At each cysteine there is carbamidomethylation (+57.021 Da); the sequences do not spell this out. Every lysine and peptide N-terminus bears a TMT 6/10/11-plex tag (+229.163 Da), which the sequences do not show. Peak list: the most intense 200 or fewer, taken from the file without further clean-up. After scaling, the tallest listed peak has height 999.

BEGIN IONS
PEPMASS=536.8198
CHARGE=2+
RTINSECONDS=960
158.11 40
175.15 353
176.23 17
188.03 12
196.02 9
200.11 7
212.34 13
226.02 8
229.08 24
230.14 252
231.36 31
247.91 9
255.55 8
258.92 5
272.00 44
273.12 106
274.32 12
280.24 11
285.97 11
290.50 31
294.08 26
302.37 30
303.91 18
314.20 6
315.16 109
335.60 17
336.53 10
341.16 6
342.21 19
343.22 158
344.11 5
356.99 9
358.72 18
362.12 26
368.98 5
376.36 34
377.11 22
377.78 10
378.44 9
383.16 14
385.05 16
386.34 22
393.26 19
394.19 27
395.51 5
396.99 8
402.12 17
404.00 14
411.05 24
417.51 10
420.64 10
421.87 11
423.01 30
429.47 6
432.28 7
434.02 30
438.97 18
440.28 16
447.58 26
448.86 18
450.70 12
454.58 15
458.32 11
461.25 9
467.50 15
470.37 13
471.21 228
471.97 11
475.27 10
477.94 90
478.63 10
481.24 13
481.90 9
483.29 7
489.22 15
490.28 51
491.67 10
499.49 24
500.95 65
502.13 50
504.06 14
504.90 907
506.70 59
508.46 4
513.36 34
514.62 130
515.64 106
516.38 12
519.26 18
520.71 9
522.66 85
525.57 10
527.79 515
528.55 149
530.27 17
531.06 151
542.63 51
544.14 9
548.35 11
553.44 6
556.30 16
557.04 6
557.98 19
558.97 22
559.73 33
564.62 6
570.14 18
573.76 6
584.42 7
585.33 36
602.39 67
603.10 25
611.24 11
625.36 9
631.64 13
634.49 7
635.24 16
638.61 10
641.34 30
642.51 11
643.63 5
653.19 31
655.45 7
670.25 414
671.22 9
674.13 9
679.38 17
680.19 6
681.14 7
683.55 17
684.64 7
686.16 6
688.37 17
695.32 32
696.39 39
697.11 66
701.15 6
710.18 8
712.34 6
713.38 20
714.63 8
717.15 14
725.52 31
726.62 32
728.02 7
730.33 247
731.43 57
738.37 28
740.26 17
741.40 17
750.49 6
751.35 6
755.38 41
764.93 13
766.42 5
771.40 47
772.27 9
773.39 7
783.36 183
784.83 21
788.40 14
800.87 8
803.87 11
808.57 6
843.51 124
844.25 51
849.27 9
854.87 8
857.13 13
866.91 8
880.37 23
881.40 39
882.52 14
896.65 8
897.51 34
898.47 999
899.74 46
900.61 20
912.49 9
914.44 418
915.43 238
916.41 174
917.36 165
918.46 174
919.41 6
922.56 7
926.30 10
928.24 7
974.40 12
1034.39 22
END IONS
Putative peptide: LQAQLDR
Match confidence: 85%
Other possibilities: IQAQIDR 10%
I/L variants: identical fragment masses.
Molecular formula: C43[13C]4H82N13[15N]O14 | Theoretical neutral mass: 1071.6239 Da | Matched intensity: 41% | Bond coverage: 6 of 6 | Neutral mass: 1071.625 Da
Assigned peaks under the best match: 175.15 is y1, 531.06 is y4, 602.39 is y5, 730.33 is y6, 343.22 is b1, 471.21 is b2, 670.25 is b4, 783.36 is b5, 898.47 is b6, 158.11 is y1-NH3, 272.00 is y2-H2O, 273.12 is y2-NH3, 513.36 is y4-H2O, 585.33 is y5-NH3, 880.37 is b6-H2O, 881.40 is b6-NH3, 315.16 is a1, 527.79 is parent-H2O(2+), 671.22 is b4 iso1, 731.43 is y6 iso1, 882.52 is b6-NH3 iso1

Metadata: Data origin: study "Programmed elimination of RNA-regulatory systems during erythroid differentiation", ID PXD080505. The study covers Homo sapiens and Mus musculus. Conditions of this sample: material: sorted blood reticulocytes; method: TMT multiplexed, SPS-MS3 with FAIMS; fraction: BPRP fraction 01. Digestion of the proteins employed trypsin. The experiment used CID for fragmentation. The fragment scans are low resolution (about ±0.5 m/z).